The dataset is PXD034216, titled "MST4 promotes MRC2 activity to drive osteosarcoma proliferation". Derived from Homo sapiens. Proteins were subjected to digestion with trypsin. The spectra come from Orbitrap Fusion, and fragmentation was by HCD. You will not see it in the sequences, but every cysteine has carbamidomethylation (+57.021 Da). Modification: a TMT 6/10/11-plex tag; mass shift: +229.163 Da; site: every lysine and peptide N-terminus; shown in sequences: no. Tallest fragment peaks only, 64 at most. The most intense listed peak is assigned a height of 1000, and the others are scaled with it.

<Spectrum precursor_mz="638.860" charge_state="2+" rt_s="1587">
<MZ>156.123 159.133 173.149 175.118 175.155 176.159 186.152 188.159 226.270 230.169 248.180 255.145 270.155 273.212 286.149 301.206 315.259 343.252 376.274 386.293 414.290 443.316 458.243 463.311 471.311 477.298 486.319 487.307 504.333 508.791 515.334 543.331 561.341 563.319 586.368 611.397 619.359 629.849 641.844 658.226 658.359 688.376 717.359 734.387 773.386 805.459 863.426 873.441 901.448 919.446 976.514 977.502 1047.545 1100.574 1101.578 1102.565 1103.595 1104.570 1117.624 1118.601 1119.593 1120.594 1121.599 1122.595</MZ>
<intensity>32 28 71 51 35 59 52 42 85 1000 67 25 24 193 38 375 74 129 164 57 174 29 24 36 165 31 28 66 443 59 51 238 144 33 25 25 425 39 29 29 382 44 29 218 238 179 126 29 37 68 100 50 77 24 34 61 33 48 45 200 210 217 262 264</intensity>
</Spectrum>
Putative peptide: ALEN(deam)DQK
How sure: secure, 99%
Explained intensity: 57%
Bond coverage: 6 of 6
Organism: Homo sapiens
Measured neutral mass: 1275.705 Da
Residues whose order the peaks leave open: none
Labelled peaks: intact tag = 230.169; a1 = 273.212; b1 = 301.206; y1 = 376.274; a2 = 386.293; b2 = 414.290; y2-H2O = 486.319; y2-NH3 = 487.307; y2 = 504.333; a3 = 515.334; b3 = 543.331; y3 = 619.359; parent-H2O^2 = 629.849; b4 = 658.359; y4-NH3 = 717.359; y4 = 734.387; b5 = 773.386; y5 = 863.426; b6 = 901.448; y6 = 976.514